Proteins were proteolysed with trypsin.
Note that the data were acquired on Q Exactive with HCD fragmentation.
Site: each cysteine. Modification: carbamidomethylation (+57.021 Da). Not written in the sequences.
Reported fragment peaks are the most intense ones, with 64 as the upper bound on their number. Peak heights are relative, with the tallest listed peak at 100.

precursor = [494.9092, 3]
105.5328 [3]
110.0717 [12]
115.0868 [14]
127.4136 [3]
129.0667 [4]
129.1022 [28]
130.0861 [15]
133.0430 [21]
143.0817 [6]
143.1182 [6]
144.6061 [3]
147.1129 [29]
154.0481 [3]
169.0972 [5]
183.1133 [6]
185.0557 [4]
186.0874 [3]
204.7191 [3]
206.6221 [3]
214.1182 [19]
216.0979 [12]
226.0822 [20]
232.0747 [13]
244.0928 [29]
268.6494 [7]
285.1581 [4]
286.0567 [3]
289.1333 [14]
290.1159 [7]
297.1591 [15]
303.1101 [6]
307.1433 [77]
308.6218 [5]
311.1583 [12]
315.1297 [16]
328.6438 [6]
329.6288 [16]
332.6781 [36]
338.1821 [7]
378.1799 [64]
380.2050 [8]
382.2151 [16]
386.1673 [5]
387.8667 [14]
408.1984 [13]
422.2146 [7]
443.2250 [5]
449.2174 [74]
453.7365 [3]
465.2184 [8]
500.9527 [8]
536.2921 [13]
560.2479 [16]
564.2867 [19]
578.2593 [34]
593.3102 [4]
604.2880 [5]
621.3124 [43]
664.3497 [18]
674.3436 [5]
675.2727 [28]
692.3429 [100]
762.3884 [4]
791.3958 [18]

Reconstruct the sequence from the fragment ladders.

Precursor m/z = 494.9092, charge = 3+, neutral mass = 1481.706 Da.

The y series goes from the C-terminus, and its starting value is water plus a proton (19.018):
y1 147.1129: +128.0951 = K
y2 307.1433: +160.0304 = C(+57.02)
y3 378.1799: +71.0366 = A
y4 449.2174: +71.0375 = A
y5 578.2593: +129.0419 = E
Last y -> MH+ (whole peptide): 904.45 = residues not identified by this step

b ions, from the N-terminus, starting at a proton (1.007):
b2 143.0817: +142.0744 = possibly A + A
b4 408.1984: +265.1167 = a gap, perhaps H + Q
b5 465.2184: +57.0200 = G
b6 564.2867: +99.0683 = V
b7 621.3124: +57.0257 = G
b8 692.3429: +71.0305 = A

Joining the ladders at b 692.3429 and y 578.2593: 213.12 = a gap, perhaps G + R, or N + V

From these steps alone: [gap 142.0744][gap 265.1167]GVGA[gap 213.12]EAACK.

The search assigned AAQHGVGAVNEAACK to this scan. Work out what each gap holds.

- AA: calculated 142.074, observed 142.0744
- QH: calculated 265.117, observed 265.1167
- VN: calculated 213.111, observed 213.12
Peptide mass: 1481.705 Da (calculated).

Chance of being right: 99%
Explained peaks:
110.0717: imm. H
115.0868: a2
129.0667: int. GA
129.1022: y1-H2O
130.0861: y1-NH3
133.0430: imm. C(cam)
143.0817: b2
147.1129: y1
214.1182: int. VN
216.0979: int. NE-CO
226.0822: int. NE-H2O
232.0747: int. AC
244.0928: int. NE
289.1333: y2-H2O
290.1159: y2-NH3
303.1101: int. AAC
307.1433: y2
311.1583: b7^2
315.1297: int. NEA
378.1799: y3
380.2050: a4
386.1673: int. NEAA
408.1984: b4
422.2146: int. QHGV
449.2174: y4
465.2184: b5
536.2921: a6
560.2479: y5-H2O
564.2867: b6
578.2593: y5
593.3102: a7
604.2880: b7-NH3
621.3124: b7
664.3497: a8
674.3436: b8-H2O
675.2727: y6-NH3
692.3429: b8